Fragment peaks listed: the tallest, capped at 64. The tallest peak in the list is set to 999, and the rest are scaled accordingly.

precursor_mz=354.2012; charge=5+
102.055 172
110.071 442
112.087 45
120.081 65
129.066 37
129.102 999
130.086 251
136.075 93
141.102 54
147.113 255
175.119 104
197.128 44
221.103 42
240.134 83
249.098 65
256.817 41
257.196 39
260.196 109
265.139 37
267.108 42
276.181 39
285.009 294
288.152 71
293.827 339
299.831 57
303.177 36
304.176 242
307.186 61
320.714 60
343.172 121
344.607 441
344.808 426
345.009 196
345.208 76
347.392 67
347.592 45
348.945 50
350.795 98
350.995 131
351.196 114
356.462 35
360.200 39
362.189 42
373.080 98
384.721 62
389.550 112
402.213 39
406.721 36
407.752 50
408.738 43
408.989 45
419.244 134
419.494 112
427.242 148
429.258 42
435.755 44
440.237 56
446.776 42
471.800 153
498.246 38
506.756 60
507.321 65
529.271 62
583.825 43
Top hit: KKKQELDEHEKNLK (90%)
Modifications: none
Calculated monoisotopic mass: 1765.9686 Da
Protein match: Structural maintenance of chromosomes flexible hinge domain-containing protein 1 (SMCHD1, A6NHR9)
Location: 1940-1953
Organism: Homo sapiens
Observed mass: 1765.970 Da
Fragment assignments: [(102.055, "Imm-E"), (110.071, "Imm-H"), (129.102, "b2 2+"), (130.086, "y1-NH3"), (147.113, "y1"), (256.817, "y6 3+"), (257.196, "b2"), (260.196, "y2"), (299.831, "y7 3+"), (307.186, "y5-H2O 2+"), (350.795, "prec-NH3 5+"), (350.995, "prec-NH3 5+ 13C"), (351.196, "prec-NH3 5+ 13C2"), (384.721, "y6 2+"), (427.242, "b7-NH3 2+"), (435.755, "b7 2+"), (440.237, "y7-H2O 2+"), (498.246, "y8-NH3 2+"), (506.756, "y8 2+")]

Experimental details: The material is from Homo sapiens. Digestion of the proteins employed trypsin. Note that fragmentation was by HCD.